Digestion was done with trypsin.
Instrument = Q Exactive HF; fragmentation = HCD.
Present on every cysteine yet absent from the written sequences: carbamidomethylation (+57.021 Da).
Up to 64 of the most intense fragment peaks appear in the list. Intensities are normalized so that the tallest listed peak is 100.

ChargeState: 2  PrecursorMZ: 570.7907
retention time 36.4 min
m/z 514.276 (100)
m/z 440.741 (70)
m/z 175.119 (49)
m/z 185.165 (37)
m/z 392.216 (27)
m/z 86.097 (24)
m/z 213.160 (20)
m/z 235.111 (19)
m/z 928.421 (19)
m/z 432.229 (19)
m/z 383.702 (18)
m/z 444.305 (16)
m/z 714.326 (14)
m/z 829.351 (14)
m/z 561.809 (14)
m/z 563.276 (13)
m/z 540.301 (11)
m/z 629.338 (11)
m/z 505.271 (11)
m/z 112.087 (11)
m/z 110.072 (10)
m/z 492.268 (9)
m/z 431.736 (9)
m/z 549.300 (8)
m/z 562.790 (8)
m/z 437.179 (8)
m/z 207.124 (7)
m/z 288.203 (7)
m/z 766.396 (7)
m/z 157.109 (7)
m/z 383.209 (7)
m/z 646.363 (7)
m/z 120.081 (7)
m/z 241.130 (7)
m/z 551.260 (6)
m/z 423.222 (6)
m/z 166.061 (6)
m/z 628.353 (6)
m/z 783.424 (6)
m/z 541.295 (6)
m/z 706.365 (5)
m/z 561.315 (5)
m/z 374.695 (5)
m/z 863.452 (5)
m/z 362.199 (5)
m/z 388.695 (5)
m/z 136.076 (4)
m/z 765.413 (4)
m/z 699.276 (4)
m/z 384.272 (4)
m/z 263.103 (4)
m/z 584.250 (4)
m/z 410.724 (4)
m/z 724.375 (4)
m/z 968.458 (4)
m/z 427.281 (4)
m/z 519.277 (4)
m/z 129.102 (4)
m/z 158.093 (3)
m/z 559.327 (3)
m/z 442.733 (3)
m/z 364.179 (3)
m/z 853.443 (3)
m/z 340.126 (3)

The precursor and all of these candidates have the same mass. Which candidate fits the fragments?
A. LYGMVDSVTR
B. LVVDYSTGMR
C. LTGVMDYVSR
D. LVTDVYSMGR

It is B, LVVDYSTGMR. Series b and y, matched ions: 1 for A, 6 for B, 1 for C and 3 for D.

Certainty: very strong
Peaks accounted for: 175.119 is y1, 551.260 is y5, 714.326 is y6, 829.351 is y7, 928.421 is y8, 213.160 is b2, 157.109 is y1-H2O, 158.093 is y1-NH3, 185.165 is a2, 86.097 is L/I immonium, 112.087 is R-NH3 immonium, 136.076 is Y immonium